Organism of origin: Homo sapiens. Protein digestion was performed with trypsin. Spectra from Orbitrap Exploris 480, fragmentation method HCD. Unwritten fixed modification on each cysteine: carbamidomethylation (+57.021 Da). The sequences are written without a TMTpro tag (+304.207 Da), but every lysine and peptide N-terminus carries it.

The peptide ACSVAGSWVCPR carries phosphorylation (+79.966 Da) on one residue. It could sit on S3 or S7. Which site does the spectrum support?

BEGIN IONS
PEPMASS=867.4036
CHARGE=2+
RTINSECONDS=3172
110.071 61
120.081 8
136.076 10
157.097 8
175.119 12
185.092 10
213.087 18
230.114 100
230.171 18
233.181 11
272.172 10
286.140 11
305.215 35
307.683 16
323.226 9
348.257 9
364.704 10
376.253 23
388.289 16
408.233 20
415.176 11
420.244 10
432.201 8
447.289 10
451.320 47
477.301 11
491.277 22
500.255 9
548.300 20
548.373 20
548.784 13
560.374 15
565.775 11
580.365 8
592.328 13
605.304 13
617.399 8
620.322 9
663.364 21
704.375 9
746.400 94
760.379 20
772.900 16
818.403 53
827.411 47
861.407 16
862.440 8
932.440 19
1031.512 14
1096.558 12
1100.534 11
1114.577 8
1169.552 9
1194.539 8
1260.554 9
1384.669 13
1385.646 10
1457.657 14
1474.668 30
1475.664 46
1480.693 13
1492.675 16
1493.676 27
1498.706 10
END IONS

Modification at S3 explains y7 at 861.407, y8 at 932.440 and y9 at 1031.512; modification at S7 does not. The site of modification is S3; the peptide is ACS[+79.9663]VAGSWVCPR.

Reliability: 0.90
Fragment matches: 818.403: precursor-H3PO4(2+), 305.215: whole tag, 376.253: b1, 932.440: y8, 861.407: y7, 1031.512: y9, 605.304: b3-H3PO4, 175.119: y1, 415.176: y3-NH3, 1100.534: y10-H3PO4, 272.172: y2, 704.375: b4-H3PO4, 348.257: a1, 1260.554: y11-H3PO4, 432.201: y3